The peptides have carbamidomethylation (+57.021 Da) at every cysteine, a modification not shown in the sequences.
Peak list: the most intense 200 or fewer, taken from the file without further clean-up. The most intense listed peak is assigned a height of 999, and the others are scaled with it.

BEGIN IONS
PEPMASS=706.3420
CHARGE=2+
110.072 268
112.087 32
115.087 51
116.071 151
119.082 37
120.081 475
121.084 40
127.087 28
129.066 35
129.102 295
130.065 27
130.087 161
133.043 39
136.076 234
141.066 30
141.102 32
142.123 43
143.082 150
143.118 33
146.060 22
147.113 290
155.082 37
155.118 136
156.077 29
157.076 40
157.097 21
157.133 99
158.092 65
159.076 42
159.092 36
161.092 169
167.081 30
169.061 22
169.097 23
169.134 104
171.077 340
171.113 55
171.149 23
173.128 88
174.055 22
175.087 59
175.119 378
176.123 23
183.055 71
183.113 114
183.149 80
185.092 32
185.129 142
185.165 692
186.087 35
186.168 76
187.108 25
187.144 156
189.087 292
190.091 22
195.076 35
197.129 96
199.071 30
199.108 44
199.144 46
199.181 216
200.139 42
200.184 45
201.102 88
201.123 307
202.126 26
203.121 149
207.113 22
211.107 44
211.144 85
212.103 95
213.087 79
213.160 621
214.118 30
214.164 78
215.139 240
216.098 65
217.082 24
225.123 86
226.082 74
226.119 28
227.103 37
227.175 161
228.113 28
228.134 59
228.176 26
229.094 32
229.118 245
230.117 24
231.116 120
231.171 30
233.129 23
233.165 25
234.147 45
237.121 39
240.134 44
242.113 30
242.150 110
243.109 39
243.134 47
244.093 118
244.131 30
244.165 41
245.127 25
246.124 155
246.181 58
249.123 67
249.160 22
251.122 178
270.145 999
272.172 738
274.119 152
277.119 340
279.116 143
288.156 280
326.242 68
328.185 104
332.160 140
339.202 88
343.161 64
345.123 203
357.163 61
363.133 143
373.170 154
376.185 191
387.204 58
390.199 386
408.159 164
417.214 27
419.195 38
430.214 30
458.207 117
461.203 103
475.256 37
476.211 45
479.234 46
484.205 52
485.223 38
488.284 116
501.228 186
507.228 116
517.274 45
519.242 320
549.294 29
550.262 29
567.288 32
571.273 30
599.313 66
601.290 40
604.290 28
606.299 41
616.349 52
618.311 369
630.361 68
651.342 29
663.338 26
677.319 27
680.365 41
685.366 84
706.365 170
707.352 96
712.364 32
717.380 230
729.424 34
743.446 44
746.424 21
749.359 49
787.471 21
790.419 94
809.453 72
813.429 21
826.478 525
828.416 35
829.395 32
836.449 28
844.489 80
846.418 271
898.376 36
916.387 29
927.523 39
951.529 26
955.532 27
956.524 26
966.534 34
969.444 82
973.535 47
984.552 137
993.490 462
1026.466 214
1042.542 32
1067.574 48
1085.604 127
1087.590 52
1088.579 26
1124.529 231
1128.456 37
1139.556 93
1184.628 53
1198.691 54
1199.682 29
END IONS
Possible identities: {"STVMFEVVENEK": "almost certain, 99%"}
Precursor neutral mass: 1410.669 Da; Residues whose order the peaks leave open: S1-T2, N10-E11
Ions assigned: b3-H2O+ 270.145; imm. F 120.081; y8+ 993.490; y3+ 390.199; y5+ 618.311; b2-H2O+ 171.077; y4+ 519.242; y1-H2O+ 129.102; b2+ 189.087; y1+ 147.113; b3+ 288.156; y7+ 846.418; y9+ 1124.529; y6+ 717.380; internal FEV 376.185; y4-H2O+ 501.228; a2+ 161.092; internal MFE 408.159; y1-NH3+ 130.087; y3-NH3+ 373.170; internal VMFE 507.228; internal EVV 328.185; internal VEN 343.161; internal TVMF 479.234; imm. F isotope 121.084; b4+ 419.195; internal FEVV 475.256; y7-H2O+ 828.416; y7-NH3+ 829.395; b2+ isotope 190.091

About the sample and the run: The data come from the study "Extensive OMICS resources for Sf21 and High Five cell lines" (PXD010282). The study's record names Spodoptera frugiperda and Trichoplusia ni. Sample conditions: strain: Sf21; material: cells; extract: tryptic peptides, high pH reversed-phase prefractionated; method: MaxQuant Andromeda peak list, HCD FTMS. Digested with trypsin. Processing: isotope clusters collapsed and converted to charge 1; other peaks left as measured.